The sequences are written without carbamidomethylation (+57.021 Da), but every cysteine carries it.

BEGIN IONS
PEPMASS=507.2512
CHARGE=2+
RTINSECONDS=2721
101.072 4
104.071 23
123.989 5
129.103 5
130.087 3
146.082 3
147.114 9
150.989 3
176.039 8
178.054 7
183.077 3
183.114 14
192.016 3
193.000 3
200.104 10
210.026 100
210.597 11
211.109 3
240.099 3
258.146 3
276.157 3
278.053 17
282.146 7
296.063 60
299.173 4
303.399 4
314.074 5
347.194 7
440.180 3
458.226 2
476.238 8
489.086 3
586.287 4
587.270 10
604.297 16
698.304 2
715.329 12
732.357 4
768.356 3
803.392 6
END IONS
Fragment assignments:
mz,ion
101.072,Imm-Q
129.103,y_1-H2O
130.087,y_1-NH3
147.114,y_1
183.114,a_2
211.109,b_2
258.146,y_2-H2O
276.157,y_2
282.146,b_3
299.173,VAQ internal
347.194,y_3
458.226,y_4-H2O
476.238,y_4
586.287,y_5-H2O
587.270,y_5-NH3
604.297,y_5
715.329,y_6-NH3
732.357,y_6
803.392,y_7
Sequences that fit:
  [Gln->pyro-Glu]-QVAQQEAEK, probability 0.99
PTMs: cyclisation to pyroglutamate on the N-terminus
Precursor mass error: +5.2 ppm
Cleavages seen: 7 of 8
From protein: Prohibitin 1 (Phb1, P24156)
Protein's organism: Drosophila melanogaster
Observed mass: 1012.488 Da
Residues whose order the peaks leave open: Q1-V2

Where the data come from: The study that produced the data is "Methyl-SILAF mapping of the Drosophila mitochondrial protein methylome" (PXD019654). Organism of origin: Drosophila melanogaster. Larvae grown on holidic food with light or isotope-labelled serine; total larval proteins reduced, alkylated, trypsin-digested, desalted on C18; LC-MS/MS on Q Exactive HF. Digestion was done with trypsin. Fragmentation = HCD.